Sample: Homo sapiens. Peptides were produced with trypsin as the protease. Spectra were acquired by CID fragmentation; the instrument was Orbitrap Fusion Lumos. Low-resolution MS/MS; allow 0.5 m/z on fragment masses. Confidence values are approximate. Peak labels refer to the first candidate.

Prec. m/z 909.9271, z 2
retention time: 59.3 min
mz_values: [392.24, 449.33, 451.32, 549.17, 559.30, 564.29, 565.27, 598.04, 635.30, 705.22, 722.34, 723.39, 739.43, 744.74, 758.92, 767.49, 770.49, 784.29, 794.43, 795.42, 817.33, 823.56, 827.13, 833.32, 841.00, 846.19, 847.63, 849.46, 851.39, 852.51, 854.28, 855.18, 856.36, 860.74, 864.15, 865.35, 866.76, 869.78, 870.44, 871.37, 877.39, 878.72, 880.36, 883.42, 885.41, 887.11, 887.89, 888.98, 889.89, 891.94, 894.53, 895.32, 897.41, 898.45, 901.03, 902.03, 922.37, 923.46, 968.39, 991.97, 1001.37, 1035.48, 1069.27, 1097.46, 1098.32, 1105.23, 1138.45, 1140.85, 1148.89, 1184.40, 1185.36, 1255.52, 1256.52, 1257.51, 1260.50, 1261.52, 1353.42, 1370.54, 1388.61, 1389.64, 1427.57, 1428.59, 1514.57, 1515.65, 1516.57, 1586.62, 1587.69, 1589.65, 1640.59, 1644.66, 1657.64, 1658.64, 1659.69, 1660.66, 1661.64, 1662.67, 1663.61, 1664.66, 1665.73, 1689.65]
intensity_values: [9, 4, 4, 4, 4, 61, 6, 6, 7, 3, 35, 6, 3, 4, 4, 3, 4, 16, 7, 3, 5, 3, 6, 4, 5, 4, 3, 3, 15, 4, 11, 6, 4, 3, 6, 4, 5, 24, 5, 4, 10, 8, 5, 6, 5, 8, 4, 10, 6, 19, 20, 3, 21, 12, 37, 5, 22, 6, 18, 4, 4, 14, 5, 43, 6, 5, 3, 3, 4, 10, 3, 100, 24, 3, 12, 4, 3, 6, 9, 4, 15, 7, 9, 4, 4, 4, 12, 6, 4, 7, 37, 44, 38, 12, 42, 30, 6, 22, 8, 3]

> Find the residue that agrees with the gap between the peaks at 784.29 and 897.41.
gap=113.12; residue=leucine or isoleucine (L/I); residue mass=113.08

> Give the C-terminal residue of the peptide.
It is arginine (R).

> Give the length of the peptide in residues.
Peptide length = 14 residues.

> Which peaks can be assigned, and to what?
- y5, 559.30
- y6, 722.34
- y7, 851.39
- y8, 922.37
- y9, 1035.48
- y10, 1184.40
- y11, 1255.52
- y13, 1427.57
- b1, 392.24
- b2, 449.33
- b3, 564.29
- b4, 635.30
- b5, 784.29
- b6, 897.41
- b7, 968.39
- b8, 1097.46
- b9, 1260.50
- b10, 1388.61
- b12, 1587.69
- b13, 1644.66
- y7-H2O, 833.32
- precursor-H2O^2+, 901.03
- b3 isotope, 565.27
- y6 isotope, 723.39
- y7 isotope, 852.51
- b6 isotope, 898.45
- y8 isotope, 923.46
- b8 isotope, 1098.32
- y10 isotope, 1185.36
- y11 isotope, 1256.52
- b9 isotope, 1261.52
- b10 isotope, 1389.64
- y13 isotope, 1428.59

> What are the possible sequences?
  [TMTpro]-SGDAC[Methylthio]IAEYQQAGR: 99%

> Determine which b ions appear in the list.
b1, b2, b3, b4, b5, b6, b7, b8, b9, b10, b12 and b13.

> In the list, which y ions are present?
y5, y6, y7, y8, y9, y10, y11 and y13.

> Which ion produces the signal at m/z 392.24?
m/z 392.24 = b1; the first residue (S), charge 1+.